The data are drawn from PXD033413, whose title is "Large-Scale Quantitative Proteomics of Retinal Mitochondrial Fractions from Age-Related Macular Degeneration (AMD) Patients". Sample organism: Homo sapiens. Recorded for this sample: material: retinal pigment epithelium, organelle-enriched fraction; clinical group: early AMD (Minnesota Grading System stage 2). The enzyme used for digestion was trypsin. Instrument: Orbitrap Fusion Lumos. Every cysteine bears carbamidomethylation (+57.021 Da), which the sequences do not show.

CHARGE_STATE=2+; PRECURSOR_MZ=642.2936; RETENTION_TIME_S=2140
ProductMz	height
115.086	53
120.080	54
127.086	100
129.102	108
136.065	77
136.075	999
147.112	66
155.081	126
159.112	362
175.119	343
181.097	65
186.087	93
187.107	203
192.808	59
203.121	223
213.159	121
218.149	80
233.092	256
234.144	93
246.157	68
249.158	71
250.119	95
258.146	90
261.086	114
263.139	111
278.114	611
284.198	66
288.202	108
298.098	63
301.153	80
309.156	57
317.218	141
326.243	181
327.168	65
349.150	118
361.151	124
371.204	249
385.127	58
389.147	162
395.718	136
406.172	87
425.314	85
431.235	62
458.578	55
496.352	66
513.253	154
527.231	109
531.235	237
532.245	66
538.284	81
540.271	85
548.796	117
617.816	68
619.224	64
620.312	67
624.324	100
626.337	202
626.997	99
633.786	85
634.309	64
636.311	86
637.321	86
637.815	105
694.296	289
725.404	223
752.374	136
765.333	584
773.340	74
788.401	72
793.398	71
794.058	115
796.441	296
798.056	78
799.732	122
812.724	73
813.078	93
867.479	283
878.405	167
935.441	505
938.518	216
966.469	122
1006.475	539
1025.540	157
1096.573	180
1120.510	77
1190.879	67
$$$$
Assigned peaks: 147.112 (y1); 234.144 (y2); 371.204 (y3); 531.235 (y4); 694.296 (y5); 765.333 (y6); 878.405 (y7); 935.441 (y8); 1006.475 (y9); 1120.510 (y10); 278.114 (b2); 349.150 (b3); 406.172 (b4); 129.102 (y1-H2O); 261.086 (b2-NH3); 389.147 (b4-NH3); 250.119 (a2); 633.786 (parent-NH3(2+)); 385.127 (int CHS); 136.075 (imm. Y)
Hits:
1. YNAGLAYCHSK - 99%
Mods: only the fixed ones | Chemical formula: C56H82N16O17S | Error: -3.0 ppm | Share of listed intensity explained: 40% | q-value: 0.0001 | Protein match: Retinol dehydrogenase 11 (RDH11, Q8TC12) | Organism: Homo sapiens | Neutral mass: 1282.573 Da | Specificity: one end was not made by the enzyme | Residues the ladder does not order: none